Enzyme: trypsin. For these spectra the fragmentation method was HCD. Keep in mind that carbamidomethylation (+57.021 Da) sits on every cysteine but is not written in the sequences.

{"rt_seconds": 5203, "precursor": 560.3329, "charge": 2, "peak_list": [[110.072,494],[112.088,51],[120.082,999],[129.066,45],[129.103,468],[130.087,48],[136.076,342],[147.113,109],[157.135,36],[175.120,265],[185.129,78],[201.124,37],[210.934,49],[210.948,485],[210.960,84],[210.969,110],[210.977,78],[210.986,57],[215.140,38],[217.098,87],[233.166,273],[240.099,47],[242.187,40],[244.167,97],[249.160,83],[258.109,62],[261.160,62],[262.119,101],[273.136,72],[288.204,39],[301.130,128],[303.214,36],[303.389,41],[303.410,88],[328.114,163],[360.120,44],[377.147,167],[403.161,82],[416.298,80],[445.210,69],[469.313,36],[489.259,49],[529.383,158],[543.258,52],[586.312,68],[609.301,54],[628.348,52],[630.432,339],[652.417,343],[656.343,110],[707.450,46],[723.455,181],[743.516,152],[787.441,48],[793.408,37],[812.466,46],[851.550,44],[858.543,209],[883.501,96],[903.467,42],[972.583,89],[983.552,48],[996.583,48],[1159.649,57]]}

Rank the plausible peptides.
FNDLTLIKR
Probability correct: 99%
Close rivals: none in contention

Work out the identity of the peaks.
112.088 R-NH3 immonium, 120.082 F immonium, 175.120 y1, 262.119 b2, 303.214 y2, 360.120 b3-NH3, 377.147 b3, 416.298 y3, 529.383 y4, 630.432 y5, 743.516 y6, 858.543 y7, 972.583 y8

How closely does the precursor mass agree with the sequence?
The calculated m/z equals 560.3297; accordingly, the error equals +5.8 ppm.

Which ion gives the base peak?
Ion F immonium is the peak at m/z 120.082: the immonium ion of phenylalanine.